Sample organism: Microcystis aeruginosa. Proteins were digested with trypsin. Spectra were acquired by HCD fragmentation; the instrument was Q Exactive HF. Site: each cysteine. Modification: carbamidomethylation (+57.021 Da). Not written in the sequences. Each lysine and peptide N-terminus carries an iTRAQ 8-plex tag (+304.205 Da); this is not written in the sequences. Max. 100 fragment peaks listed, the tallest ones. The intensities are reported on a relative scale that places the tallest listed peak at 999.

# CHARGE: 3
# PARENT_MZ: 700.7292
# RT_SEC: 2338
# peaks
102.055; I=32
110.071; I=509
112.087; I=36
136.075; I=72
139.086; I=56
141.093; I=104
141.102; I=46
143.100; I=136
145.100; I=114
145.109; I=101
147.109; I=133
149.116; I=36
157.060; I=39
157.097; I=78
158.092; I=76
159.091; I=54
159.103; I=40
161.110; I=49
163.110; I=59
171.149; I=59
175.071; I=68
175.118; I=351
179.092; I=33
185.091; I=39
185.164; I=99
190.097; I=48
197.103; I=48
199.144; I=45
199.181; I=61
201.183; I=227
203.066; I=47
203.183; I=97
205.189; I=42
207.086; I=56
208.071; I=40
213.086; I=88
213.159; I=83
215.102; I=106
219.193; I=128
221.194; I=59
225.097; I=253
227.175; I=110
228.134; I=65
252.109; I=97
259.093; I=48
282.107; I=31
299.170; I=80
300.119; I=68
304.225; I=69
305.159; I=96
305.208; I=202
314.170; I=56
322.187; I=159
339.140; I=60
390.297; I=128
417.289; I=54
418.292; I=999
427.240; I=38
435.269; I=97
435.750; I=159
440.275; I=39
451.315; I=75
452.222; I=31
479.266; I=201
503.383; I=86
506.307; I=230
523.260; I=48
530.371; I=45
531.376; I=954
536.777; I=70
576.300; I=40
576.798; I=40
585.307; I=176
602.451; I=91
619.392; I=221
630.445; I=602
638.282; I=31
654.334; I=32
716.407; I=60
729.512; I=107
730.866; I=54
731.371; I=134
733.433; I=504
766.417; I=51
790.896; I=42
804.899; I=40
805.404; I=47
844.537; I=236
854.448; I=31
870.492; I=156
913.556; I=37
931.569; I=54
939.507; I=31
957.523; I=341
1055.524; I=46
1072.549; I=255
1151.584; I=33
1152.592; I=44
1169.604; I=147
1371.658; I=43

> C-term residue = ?
The residue is arginine (R).

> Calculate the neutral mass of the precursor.
The neutral mass is 2099.166 Da, from (m/z − 1.00728) × 3.

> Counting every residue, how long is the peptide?
16 amino acid residues.

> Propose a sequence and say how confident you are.
LLVVDSPN[Deamidated]SHNLAIFR
Certainty: 99%

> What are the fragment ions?
175.118 is y1, 322.187 is y2, 435.269 is y3, 506.307 is y4, 619.392 is y5, 733.433 is y6, 870.492 is y7, 435.750 is y7++, 957.523 is y8, 479.266 is y8++, 1072.549 is y9, 536.777 is y9++, 1169.604 is y10, 585.307 is y10++, 1371.658 is y12, 418.292 is b1, 531.376 is b2, 630.445 is b3, 729.512 is b4, 844.537 is b5, 931.569 is b6, 158.092 is y1-NH3, 305.159 is y2-NH3, 716.407 is y6-NH3, 427.240 is y7-NH3++, 939.507 is y8-H2O, 1055.524 is y9-NH3, 1151.584 is y10-H2O, 576.300 is y10-H2O++, 576.798 is y10-NH3++, 913.556 is b6-H2O, 390.297 is a1, 503.383 is a2, 602.451 is a3, 157.097 is internal SP-CO, 171.149 is internal VV-CO, 175.071 is internal DS-CO, 185.091 is internal SP, 185.164 is internal LV-CO, 197.103 is internal SH-CO, 199.144 is internal VV, 203.066 is internal DS, 207.086 is internal SH-H2O, 213.086 is internal PN[Deamidated], 213.159 is internal LV, 215.102 is internal VD, 225.097 is internal SH, 228.134 is internal NL, 252.109 is internal HN, 282.107 is internal DSP-H2O, 299.170 is internal NLA, 300.119 is internal DSP, 314.170 is internal VVD, 339.140 is internal SHN, 452.222 is internal SHNL, 110.071 is Imm-H, 112.087 is Imm-R-NH3, 1152.592 is y10-H2O isotope

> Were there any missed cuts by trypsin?
Missed cleavages: none.

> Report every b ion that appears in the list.
b1, b2, b3, b4, b5 and b6.

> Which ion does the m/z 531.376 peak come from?
The ion b2 accounts for m/z 531.376: the first 2 residues (LL), charge 1+.

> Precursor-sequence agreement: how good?
The error is -1.2 ppm, given a calculated m/z of 700.7300.